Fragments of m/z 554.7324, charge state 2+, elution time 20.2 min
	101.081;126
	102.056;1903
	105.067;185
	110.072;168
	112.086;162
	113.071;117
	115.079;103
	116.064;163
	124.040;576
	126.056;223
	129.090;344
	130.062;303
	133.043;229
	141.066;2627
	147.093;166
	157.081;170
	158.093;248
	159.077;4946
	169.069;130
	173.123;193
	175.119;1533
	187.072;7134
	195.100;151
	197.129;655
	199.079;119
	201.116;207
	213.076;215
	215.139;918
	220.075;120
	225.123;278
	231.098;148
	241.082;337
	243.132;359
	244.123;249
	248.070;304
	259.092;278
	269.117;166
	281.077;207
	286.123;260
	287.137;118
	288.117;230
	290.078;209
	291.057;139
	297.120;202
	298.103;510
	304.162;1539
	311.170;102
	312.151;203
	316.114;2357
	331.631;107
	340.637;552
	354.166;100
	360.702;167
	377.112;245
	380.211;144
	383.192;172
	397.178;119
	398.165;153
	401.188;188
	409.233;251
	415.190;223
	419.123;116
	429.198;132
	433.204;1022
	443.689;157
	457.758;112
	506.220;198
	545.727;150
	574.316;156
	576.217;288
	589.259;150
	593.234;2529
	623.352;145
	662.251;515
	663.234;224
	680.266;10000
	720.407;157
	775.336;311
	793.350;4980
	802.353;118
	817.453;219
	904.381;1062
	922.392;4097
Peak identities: 175.119: y1 +R, 304.162: y2 +E, 433.204: y3 +E, 593.234: y4 +C[+57.0215], 297.120: y4(2+), 680.266: y5 +S, 340.637: y5(2+), 793.350: y6 +L, 397.178: y6(2+), 922.392: y7 +E, 187.072: b2 +GE, 316.114: b3 +E, 429.198: b4 +L, 158.093: y1-NH3, 287.137: y2-NH3, 415.190: y3-H2O, 662.251: y5-H2O, 663.234: y5-NH3, 331.631: y5-H2O(2+), 775.336: y6-H2O, 904.381: y7-H2O, 298.103: b3-H2O, 159.077: a2, 288.117: a3, 545.727: p-H2O(2+), 215.139: int(EL-CO), 220.075: int(SC[+57.0215]-CO), 225.123: int(EL-H2O), 231.098: int(EE-CO), 241.082: int(EE-H2O), 243.132: int(EL), 248.070: int(SC[+57.0215]), 259.092: int(EE), 377.112: int(SC[+57.0215]E), 419.123: int(C[+57.0215]EE), 102.056: imm(E), 112.086: imm(R-NH3), 133.043: imm(C(cam))
Best candidate: GEELSC[+57.0215]EER, 0.99
Molecular formula: C42H69N13O20S; Mass error: -0.0 ppm; Explained intensity: 82%; Backbone bonds with an ion: 7 of 8; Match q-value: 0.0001; Precursor neutral mass: 1107.450 Da; Order taken from the database: G1-E2

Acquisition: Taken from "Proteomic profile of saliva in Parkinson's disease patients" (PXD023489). The analysed material came from Homo sapiens. Sample conditions: material: saliva. The peptides result from digestion with trypsin. The peptides were measured on Q Exactive.